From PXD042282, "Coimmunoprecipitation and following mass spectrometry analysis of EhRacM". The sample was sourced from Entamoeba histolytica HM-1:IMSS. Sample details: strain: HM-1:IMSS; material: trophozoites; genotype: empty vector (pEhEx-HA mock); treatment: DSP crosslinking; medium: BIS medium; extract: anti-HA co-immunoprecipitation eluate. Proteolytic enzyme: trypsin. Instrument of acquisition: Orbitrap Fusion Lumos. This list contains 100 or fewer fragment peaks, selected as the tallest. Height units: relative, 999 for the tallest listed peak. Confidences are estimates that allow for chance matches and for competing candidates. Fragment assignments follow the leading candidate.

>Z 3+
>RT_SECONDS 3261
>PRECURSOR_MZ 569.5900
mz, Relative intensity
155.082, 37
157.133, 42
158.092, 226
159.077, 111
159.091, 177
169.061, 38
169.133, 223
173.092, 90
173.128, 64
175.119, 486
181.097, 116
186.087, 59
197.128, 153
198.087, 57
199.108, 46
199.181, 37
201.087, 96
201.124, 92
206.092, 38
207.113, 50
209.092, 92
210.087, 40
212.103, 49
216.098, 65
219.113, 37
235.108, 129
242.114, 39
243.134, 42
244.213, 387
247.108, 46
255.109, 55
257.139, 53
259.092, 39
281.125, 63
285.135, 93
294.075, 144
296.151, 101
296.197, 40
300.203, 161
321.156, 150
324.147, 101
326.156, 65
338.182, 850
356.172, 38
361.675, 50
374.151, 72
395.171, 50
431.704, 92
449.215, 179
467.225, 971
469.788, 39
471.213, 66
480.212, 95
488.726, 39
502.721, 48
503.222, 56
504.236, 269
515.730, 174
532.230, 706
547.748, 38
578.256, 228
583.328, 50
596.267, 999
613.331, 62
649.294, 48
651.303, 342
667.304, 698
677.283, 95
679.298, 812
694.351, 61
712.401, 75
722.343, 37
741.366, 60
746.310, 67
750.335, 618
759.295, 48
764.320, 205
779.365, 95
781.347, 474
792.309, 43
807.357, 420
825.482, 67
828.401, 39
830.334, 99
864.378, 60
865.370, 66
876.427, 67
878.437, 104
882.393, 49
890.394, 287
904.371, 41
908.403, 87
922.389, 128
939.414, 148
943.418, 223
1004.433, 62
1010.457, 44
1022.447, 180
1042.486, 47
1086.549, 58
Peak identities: 175.119: y1 +R, 338.182: y2 +Y, 467.225: y3 +E, 596.267: y4 +E, 667.304: y5 +A, 781.347: y6 +N, 882.393: y7 +T, 939.414: y8 +G, 1010.457: y9 +A, 158.092: y1-NH3, 321.156: y2-NH3, 449.215: y3-H2O, 578.256: y4-H2O, 649.294: y5-H2O, 764.320: y6-NH3, 864.378: y7-H2O, 865.370: y7-NH3, 922.389: y8-NH3, 209.092: b2-H2O, 395.171: b3-H2O, 532.230: b4-H2O, 679.298: b5-H2O, 750.335: b6-H2O, 807.357: b7-H2O, 908.403: b8-H2O, 1022.447: b9-H2O, 199.108: a2, 159.077: int. GT, 173.092: int. AE-CO, 186.087: int. NA, 198.087: int. TN-H2O, 201.087: int. AE, 216.098: int. TN, 219.113: int. FA, 257.139: int. HF-CO, 259.092: int. EE, 285.135: int. HF, 296.151: int. WH-CO, 324.147: int. WH, 356.172: int. HFA, 471.213: int. WHF, 159.091: W immonium
Proposed peptide: EPWHFAGTNAEEYR
Probability: 0.99
Calculated monoisotopic mass: 1705.7485 Da
Intensity explained: 66%
Cleavages seen: 9 of 13
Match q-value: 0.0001
From protein: Cleavage and polyadenylation specificity factor subunit, putative (EHI_106110, C4M386)
Protein positions: 1073-1086
Protein's organism: Entamoeba histolytica